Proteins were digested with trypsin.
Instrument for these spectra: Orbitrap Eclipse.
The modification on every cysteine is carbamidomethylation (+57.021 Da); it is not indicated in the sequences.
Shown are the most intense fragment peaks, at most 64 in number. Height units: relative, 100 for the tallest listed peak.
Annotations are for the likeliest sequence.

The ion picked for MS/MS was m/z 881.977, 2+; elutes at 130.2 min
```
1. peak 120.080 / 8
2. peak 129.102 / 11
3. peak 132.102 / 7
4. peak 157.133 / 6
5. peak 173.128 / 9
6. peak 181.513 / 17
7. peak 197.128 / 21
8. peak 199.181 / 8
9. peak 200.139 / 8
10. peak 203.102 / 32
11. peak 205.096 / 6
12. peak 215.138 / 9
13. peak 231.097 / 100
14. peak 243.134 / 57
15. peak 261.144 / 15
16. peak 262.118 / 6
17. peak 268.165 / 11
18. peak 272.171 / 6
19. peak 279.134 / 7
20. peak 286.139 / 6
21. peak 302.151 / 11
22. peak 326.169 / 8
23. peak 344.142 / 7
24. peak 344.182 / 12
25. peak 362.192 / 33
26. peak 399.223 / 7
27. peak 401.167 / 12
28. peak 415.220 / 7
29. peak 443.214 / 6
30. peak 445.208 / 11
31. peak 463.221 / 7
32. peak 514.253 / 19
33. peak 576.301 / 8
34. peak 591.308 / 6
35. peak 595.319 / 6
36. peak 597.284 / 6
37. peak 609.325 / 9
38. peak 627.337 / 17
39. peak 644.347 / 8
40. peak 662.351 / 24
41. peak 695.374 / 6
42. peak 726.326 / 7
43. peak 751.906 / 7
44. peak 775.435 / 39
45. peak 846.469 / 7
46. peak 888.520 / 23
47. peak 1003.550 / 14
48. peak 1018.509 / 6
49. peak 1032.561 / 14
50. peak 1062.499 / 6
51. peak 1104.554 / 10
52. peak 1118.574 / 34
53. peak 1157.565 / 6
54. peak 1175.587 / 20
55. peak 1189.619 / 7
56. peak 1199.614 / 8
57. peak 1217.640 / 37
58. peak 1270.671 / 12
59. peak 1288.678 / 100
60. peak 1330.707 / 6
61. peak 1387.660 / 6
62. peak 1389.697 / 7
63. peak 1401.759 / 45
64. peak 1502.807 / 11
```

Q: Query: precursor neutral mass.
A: Applying (m/z − 1.00728) × 2 yields 1761.939 Da.

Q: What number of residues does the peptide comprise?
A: Length: 16 residues.

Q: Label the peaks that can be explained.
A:
- 132.102: y(1) +L
- 261.144: y(2) +E
- 362.192: y(3) +T
- 200.139: b(2) +AK
- 662.351: b(6)
- 775.435: b(7) +I
- 888.520: b(8) +L
- 1003.550: b(9) +D
- 1118.574: b(10) +D
- 1217.640: b(11) +V
- 609.325: b(11)++
- 1288.678: b(12) +A
- 1401.759: b(13) +I
- 1502.807: b(14) +T
- 751.906: b(14)++
- 243.134: y(2)-H2O
- 344.182: y(3)-H2O
- 445.208: b(4)-NH3
- 1270.671: b(12)-H2O
- 197.128: internal IT-H2O
- 203.102: internal TE-CO
- 215.138: internal IT
- 231.097: internal TE
- 286.139: internal DVA
- 399.223: internal DVAI
- 401.167: internal DDVA
- 415.220: internal AITE
- 443.214: internal LDDV
- 463.221: internal DFSL
- 120.080: immonium F

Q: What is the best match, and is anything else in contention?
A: AKDFSLILDDVAITEL
Match probability: 99%

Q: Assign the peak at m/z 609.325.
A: mz=609.325; ion=b(11)++; description=the first 11 residues (AKDFSLILDDV), charge 2+

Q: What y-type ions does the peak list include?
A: y1, y2 and y3.

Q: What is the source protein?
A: Prohibitin-2 (PHB2, Q99623), residues 172 to 187.